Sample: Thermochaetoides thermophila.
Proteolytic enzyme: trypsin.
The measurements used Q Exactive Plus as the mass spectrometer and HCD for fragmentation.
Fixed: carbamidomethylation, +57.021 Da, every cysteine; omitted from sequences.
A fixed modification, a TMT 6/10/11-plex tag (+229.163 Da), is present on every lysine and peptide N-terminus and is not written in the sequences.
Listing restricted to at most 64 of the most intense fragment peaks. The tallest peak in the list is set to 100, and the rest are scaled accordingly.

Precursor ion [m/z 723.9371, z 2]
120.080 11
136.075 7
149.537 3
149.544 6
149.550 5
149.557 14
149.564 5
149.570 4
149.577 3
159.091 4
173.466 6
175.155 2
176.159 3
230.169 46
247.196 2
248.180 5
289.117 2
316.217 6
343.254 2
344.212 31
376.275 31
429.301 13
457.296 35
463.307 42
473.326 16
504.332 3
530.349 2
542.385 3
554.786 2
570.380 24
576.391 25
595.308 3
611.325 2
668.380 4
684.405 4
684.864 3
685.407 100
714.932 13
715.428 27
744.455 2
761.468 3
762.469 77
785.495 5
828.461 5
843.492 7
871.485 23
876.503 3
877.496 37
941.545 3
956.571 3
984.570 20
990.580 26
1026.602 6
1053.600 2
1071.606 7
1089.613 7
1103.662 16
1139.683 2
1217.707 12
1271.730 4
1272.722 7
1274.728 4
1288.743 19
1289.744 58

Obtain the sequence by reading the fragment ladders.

The precursor appears at m/z 723.9371 with charge 2+; its neutral mass is 1445.860 Da.

y series, C-terminal end first, starting from the mass of water plus a proton (19.018):
y1 376.275: +357.257 = K(+229.16)
y2 463.307: +87.032 = S
y3 576.391: +113.084 = L/I
y4 762.469: +186.078 = W
y5 877.496: +115.027 = tentatively D
y6 990.580: +113.084 = L/I
y7 1103.662: +113.082 = L/I
The last y ion falls 343.20 short of MH+, which corresponds to N with the terminal +229.16

b ladder (N-terminus first), start = proton (1.007):
b1 344.212: +343.205 = N with the terminal +229.16
b2 457.296: +113.084 = L/I
b3 570.380: +113.084 = L/I
b4 685.407: +115.027 = tentatively D
b5 871.485: +186.078 = W
b6 984.570: +113.085 = L/I
b7 1071.606: +87.036 = S
Last b -> MH+ - H2O (whole peptide): 357.25 = K(+229.16)

These steps get as far as NLL[gap 115.027]WLSK, leaving the gaps open. L is written for L/I.

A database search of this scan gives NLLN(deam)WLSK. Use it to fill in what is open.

115.027: N(deam), 115.027 by calculation
The peptide's calculated mass is 1445.865 Da.

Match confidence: 99%
Fragment ions:
m/z 159.09: imm(W)
m/z 230.17: tag ion
m/z 316.22: a_1
m/z 344.21: b_1
m/z 376.28: y_1
m/z 429.30: a_2
m/z 457.30: b_2
m/z 463.31: y_2
m/z 542.39: a_3
m/z 570.38: b_3
m/z 576.39: y_3
m/z 668.38: b_4-NH3
m/z 685.41: b_4
m/z 714.93: precursor-H2O^2
m/z 715.43: precursor-NH3^2
m/z 744.46: y_4-H2O
m/z 762.47: y_4
m/z 843.49: a_5
m/z 871.49: b_5
m/z 877.50: y_5
m/z 956.57: a_6
m/z 984.57: b_6
m/z 990.58: y_6
m/z 1053.60: b_7-H2O
m/z 1071.61: b_7
m/z 1103.66: y_7